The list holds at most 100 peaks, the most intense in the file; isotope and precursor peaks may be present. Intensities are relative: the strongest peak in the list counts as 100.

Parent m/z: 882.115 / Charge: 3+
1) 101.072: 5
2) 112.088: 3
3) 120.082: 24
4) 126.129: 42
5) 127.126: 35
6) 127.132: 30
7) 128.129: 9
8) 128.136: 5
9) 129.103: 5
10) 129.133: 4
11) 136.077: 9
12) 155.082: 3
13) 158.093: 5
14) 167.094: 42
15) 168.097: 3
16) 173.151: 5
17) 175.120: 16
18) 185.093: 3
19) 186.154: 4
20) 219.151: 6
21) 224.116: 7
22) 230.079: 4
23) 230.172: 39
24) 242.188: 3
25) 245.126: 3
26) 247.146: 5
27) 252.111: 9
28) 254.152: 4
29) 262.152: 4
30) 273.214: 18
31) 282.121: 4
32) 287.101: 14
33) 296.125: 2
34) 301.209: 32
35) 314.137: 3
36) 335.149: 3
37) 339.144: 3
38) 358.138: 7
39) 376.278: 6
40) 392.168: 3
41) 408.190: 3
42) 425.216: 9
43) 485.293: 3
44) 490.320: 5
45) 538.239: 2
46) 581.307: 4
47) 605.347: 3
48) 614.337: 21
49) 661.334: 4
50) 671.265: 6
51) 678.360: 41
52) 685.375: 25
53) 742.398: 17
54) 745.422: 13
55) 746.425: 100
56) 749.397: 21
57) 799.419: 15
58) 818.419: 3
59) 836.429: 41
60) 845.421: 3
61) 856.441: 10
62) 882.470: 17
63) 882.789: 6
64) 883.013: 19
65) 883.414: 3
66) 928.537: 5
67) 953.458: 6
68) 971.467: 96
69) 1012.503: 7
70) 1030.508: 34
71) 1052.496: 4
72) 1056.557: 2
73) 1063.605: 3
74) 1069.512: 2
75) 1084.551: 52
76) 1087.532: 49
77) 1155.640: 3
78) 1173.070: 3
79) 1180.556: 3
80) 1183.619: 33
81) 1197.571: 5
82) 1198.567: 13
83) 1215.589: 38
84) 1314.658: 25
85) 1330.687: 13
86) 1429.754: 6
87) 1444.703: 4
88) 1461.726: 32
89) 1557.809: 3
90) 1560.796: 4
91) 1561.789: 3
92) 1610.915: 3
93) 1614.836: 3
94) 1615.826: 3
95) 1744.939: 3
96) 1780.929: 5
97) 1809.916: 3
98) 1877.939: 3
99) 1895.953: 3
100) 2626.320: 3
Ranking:
1. [TMT6plex]-APSEAGGGDLVFVQGH[Carbamidomethyl]SAPGVYSR	probable, 90%
Formula: C113[13C]4H179N32[15N]O37 | Calculated mass: 2643.3244 Da | Explained intensity: 77% | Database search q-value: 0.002 | Protein match: Pyruvate dehydrogenase E1 component (pdhA, Q59097) | Residues: 134-157 | Species: Cupriavidus necator | Precursor neutral mass: 2643.323 Da
Explained peaks: 175.120 [y1] | 262.152 [y2] | 425.216 [y3] | 581.307 [y5] | 678.360 [y6] | 749.397 [y7] | 836.429 [y8] | 1030.508 [y9] | 1087.532 [y10] | 1215.589 [y11] | 1314.658 [y12] | 1461.726 [y13] | 1560.796 [y14] | 301.209 [b1] | 485.293 [b3] | 614.337 [b4] | 685.375 [b5] | 742.398 [b6] | 799.419 [b7] | 856.441 [b8] | 971.467 [b9] | 1084.551 [b10] | 1183.619 [b11] | 1330.687 [b12] | 1429.754 [b13] | 1557.809 [b14] | 1614.836 [b15] | 1895.953 [b17] | 158.093 [y1-NH3] | 245.126 [y2-NH3] | 408.190 [y3-NH3] | 661.334 [y6-NH3] | 818.419 [y8-H2O] | 1012.503 [y9-H2O] | 1069.512 [y10-H2O] | 1197.571 [y11-H2O] | 1198.567 [y11-NH3] | 1444.703 [y13-NH3] | 953.458 [b9-H2O] | 1877.939 [b17-H2O] | 273.214 [a1] | 1056.557 [a10] | 155.082 [int(PG)] | 185.093 [int(PS)] | 219.151 [int(VF-CO)] | 224.116 [int(GH[Carbamidomethyl]-CO)] | 230.079 [int(GGD)] | 247.146 [int(VF)] | 252.111 [int(GH[Carbamidomethyl])] | 254.152 [int(PGV)] | 282.121 [int(H[Carbamidomethyl]S)] | 287.101 [int(GGGD)] | 296.125 [int(PSE-H2O)] | 314.137 [int(PSE)] | 339.144 [int(GH[Carbamidomethyl]S)] | 101.072 [imm(Q)] | 112.088 [imm(R-NH3)] | 120.082 [imm(F)] | 136.077 [imm(Y)] | 230.172 [whole tag] | 126.129 [reporter ion] | 127.126 [reporter ion] | 127.132 [reporter ion] | 128.129 [reporter ion] | 128.136 [reporter ion] | 129.133 [reporter ion] | 1561.789 [y14 iso1]

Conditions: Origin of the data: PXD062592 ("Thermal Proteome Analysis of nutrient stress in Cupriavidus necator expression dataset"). Derived from Cupriavidus necator H16. Proteins were subjected to digestion with trypsin. Instrument = Q Exactive. Peaks come from MaxQuant's processed lists, in which most multiply charged fragments are given as 1+.